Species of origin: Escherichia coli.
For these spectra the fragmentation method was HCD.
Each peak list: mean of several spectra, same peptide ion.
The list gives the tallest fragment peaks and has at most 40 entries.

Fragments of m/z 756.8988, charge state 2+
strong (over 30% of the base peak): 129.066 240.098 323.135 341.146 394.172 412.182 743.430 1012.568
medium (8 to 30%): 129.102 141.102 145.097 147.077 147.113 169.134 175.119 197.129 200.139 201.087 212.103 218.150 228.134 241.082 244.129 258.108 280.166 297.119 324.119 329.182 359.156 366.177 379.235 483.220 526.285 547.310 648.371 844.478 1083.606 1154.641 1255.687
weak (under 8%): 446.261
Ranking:
1) EQTAAPATPVTVEAK (near certain, 99%)
Molecular formula: C65H109N17O24
Calculated mass: 1511.7831 Da
Matched intensity: 67%
Bonds covered: 10 of 14
Stretches of unproven order: E1-Q2, P6-A7, P9-V10, V12-E13
Fragment ions: y1 (147.113); y2 (218.150); y4 (446.261); y5 (547.310); y7 (743.430); y8 (844.478); y10 (1012.568); y11 (1083.606); y12 (1154.641); y13 (1255.687); b2 (258.108); b3 (359.156); y1-H2O (129.102); y2-H2O (200.139); y3-H2O (329.182); b2-H2O (240.098); b2-NH3 (241.082); b3-H2O (341.146); b4-H2O (412.182); b5-H2O (483.220); internal-PV-CO (169.134); internal-PV (197.129); internal-EA (201.087); internal-TAA (244.129); internal-PVTVE (526.285)